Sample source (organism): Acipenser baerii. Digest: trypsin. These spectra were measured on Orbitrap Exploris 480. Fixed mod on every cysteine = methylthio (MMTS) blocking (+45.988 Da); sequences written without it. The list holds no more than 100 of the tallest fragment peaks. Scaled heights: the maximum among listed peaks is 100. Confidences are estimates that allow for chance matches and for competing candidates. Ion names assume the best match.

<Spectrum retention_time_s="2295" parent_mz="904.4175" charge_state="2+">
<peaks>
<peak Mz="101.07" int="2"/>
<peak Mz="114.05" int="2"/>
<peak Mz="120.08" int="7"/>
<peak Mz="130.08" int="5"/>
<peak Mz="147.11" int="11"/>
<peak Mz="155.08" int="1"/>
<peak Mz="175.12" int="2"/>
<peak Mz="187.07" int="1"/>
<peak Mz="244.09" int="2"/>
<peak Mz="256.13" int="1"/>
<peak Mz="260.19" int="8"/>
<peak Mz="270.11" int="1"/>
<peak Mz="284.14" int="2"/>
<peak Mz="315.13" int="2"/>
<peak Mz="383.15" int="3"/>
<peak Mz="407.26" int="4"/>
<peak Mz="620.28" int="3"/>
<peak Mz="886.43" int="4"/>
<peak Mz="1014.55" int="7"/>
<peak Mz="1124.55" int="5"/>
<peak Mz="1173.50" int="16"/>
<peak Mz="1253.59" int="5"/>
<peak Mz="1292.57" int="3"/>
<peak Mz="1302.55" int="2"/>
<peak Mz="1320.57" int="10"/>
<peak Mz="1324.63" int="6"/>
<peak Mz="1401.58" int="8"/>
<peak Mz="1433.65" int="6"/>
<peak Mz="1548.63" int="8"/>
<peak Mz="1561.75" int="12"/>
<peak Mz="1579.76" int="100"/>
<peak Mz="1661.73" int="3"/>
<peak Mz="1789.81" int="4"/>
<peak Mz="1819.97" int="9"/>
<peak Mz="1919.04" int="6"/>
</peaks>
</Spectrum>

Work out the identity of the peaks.
b1 at 114.05, imm(F) at 120.08, y1-NH3 at 130.08, y1 at 147.11, internal-PG at 155.08, internal-PGT at 256.13, internal-DPG at 270.11, b4 at 383.15, y3 at 407.26, y9 at 1124.55, y10 at 1253.59, y11 at 1324.63, b13 at 1401.58, b14 at 1548.63, y14-H2O at 1561.75, y14 at 1579.76, b15 at 1661.73

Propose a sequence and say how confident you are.
[+42.0106]-ADPGTAETSRDEEFLK
Est. probability: 99%